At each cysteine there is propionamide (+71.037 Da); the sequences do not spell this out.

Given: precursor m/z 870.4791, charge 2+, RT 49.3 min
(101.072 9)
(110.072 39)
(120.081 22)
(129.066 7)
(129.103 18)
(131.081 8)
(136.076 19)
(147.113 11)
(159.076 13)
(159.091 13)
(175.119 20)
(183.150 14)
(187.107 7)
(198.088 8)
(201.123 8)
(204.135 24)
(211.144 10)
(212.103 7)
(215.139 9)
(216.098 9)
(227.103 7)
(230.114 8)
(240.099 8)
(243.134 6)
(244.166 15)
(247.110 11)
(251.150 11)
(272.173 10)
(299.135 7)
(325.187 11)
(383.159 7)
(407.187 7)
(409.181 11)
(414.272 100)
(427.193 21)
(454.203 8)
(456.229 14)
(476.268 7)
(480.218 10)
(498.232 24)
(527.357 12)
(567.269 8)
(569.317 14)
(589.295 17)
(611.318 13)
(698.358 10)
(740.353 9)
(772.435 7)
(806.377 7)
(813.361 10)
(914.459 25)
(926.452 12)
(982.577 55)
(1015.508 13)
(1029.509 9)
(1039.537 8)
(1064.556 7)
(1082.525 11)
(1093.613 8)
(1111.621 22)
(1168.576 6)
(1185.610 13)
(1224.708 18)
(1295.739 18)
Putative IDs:
* GTGTGAALEPLNMLPIGK [probable, 90%]
Molecular formula: C76H130N20O24S; Calculated mass: 1738.9288 Da; Mass error: +8.6 ppm; Intensity explained: 57%; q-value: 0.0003
What each peak is:
mz,ion
414.272,y(4)
982.577,y(9)
204.135,y(2)
498.232,b(7)-H2O
1111.621,y(10)
427.193,b(6)-H2O
129.103,y(1)-H2O
1295.739,y(12)
1224.708,y(11)
456.229,int PLNM
183.150,int PL-CO
159.076,b(2)
611.318,b(8)-H2O
527.357,y(5)
325.187,int PLN
147.113,y(1)
211.144,int PL
740.353,b(9)-H2O
101.072,int GA-CO
215.139,int LE-CO
216.098,b(3)
230.114,int TGA
198.088,b(3)-H2O
131.081,a(2)
1093.613,y(10)-H2O
772.435,y(7)
187.107,y(2)-NH3
212.103,int TGA-H2O
299.135,b(4)-H2O
129.066,int GA
227.103,int EP
243.134,int LE

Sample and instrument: The peptides result from digestion with trypsin. Run on Q Exactive.